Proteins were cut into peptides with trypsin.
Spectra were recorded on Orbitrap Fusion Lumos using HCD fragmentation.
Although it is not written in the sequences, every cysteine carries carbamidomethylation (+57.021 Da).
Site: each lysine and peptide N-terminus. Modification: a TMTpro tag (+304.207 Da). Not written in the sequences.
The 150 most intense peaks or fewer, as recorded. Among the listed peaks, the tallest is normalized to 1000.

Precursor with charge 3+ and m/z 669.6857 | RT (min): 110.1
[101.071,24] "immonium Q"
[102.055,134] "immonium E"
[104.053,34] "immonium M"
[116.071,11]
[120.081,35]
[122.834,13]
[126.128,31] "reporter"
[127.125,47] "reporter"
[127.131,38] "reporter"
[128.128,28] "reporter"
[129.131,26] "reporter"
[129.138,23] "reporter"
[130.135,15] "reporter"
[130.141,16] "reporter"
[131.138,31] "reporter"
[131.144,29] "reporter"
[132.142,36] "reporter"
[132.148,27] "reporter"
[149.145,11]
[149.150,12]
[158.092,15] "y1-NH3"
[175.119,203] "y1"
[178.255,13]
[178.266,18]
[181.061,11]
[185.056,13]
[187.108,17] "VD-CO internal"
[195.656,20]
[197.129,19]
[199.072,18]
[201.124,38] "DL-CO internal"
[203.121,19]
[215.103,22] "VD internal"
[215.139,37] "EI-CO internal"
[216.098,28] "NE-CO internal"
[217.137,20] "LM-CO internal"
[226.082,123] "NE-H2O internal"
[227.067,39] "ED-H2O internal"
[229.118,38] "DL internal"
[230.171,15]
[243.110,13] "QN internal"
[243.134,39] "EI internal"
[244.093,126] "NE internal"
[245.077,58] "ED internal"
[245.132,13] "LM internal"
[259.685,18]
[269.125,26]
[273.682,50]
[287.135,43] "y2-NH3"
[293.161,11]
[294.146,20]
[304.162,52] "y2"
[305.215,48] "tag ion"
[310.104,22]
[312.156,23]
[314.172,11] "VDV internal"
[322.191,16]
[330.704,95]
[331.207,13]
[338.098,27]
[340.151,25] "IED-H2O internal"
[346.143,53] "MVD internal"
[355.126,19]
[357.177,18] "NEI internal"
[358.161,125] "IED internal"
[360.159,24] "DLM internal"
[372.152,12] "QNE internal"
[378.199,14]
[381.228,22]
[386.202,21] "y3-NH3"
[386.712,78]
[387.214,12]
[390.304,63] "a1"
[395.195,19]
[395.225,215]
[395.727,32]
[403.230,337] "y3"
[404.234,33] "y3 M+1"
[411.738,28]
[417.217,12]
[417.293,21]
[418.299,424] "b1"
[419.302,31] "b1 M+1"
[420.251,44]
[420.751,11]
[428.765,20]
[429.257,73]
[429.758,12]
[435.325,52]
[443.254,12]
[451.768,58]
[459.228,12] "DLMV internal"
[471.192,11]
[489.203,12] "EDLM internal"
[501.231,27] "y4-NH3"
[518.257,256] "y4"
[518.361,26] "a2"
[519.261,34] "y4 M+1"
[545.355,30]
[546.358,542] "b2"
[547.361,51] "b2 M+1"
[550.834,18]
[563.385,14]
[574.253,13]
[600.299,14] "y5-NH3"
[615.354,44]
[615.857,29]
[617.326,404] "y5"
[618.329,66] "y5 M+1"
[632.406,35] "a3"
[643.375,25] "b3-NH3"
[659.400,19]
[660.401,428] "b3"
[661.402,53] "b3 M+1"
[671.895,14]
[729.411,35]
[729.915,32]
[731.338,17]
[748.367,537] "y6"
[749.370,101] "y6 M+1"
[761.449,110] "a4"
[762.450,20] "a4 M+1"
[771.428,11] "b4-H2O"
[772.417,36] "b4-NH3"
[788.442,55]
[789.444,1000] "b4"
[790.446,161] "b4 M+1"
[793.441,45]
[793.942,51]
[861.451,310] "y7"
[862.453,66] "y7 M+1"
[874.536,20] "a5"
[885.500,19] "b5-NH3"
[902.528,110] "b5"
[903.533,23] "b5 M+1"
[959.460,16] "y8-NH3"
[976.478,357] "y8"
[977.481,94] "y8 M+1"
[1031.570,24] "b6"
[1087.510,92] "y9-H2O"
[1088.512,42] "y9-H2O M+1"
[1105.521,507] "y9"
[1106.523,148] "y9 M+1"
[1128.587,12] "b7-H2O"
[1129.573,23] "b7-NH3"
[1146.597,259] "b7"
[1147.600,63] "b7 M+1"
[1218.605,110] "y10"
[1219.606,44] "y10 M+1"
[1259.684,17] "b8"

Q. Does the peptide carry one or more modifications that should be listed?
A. None to report.

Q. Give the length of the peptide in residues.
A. Residues: 14.

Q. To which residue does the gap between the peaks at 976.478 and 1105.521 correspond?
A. Taking the difference yields 129.043, in agreement with glutamate (E), residue mass 129.043.

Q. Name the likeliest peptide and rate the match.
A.
1. LQNEIEDLMVDVER, 99%

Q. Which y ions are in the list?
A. y1, y2, y3, y4, y5, y6, y7, y8, y9 and y10.